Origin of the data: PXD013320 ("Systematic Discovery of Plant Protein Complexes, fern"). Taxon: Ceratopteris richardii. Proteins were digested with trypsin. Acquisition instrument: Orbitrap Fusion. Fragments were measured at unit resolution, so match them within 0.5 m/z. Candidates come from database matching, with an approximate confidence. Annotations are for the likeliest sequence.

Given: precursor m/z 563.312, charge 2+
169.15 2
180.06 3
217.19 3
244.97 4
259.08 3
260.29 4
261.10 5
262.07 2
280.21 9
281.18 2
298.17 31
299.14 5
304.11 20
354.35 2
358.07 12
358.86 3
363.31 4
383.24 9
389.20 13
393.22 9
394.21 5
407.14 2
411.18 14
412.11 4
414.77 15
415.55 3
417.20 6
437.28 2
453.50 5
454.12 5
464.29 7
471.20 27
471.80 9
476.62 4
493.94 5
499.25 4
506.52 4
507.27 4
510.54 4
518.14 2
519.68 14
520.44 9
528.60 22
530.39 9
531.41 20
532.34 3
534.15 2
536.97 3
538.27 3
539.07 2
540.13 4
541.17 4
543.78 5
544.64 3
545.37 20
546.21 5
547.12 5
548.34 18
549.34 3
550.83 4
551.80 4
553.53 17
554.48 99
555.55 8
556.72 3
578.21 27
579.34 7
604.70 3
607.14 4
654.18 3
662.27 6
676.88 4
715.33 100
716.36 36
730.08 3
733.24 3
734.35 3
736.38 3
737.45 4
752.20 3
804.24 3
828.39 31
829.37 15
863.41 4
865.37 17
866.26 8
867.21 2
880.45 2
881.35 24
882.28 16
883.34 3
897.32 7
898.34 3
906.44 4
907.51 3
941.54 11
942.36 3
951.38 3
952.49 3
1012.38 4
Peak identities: 280.21 b3-H2O | 298.17 b3 | 304.11 y2-H2O | 383.24 a4 | 393.22 y3 or b4-H2O | 411.18 b4 | 412.11 b4 isotope | 414.77 y7++ | 464.29 y4 | 471.20 y8++ | 519.68 y9++ | 530.39 b5-H2O | 548.34 b5 | 549.34 b5 isotope | 554.48 parent-H2O++ | 578.21 y5 | 579.34 y5 isotope | 662.27 b6 | 715.33 y6 | 716.36 y6 isotope | 828.39 y7 | 829.37 y7 isotope | 941.54 y8 | 942.36 y8 isotope
Putative peptide: SPLIHNAAFR
Confidence in the match: 0.99
Other possibilities: -
Modified residues: none
Formula: C51H80N16O13
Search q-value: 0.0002
Protein match: shikimate dehydrogenase (NADP(+)) (KP509_02G050600, A0A8T2VDG0)
Protein positions: 252-261
Taxon: Ceratopteris richardii